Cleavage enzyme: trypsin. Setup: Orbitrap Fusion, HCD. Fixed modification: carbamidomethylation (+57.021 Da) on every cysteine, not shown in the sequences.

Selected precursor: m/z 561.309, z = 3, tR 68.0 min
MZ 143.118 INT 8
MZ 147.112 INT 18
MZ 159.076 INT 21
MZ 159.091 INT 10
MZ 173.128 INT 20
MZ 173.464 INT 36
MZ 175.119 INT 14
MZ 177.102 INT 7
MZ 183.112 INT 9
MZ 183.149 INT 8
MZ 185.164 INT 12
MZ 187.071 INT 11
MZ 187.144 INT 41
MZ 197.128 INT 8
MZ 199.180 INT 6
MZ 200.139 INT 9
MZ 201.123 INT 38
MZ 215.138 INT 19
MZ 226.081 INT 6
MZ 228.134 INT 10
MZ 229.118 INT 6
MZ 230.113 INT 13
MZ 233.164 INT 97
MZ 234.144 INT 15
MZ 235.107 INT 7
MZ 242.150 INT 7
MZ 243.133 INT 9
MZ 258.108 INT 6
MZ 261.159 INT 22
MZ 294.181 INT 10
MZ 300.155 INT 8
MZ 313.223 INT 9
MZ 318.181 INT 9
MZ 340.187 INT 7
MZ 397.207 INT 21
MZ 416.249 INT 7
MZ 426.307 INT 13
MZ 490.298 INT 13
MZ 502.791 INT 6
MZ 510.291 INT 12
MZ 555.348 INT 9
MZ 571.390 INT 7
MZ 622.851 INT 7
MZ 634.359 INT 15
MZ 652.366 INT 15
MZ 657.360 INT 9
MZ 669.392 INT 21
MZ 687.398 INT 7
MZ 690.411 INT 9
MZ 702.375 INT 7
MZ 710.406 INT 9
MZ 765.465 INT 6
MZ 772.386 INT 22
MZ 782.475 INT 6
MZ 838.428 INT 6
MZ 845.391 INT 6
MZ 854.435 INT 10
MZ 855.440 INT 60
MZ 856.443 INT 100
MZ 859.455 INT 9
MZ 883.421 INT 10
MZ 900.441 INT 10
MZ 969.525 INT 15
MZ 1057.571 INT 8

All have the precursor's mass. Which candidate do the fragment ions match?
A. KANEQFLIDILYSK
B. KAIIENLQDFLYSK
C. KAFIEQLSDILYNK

Choose B, KAIIENLQDFLYSK. Counting the matched b and y ions gives 5 for A, 13 for B and 3 for C.

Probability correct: 99%
Identified fragments:
147.112 y1
234.144 y2
397.207 y3
510.291 y4
657.360 y5
772.386 y6
900.441 y7
200.139 b2
313.223 b3
426.307 b4
555.348 b5
669.392 b6
782.475 b7
883.421 y7-NH3
183.112 b2-NH3
652.366 b6-NH3
634.359 b11-H2O 2+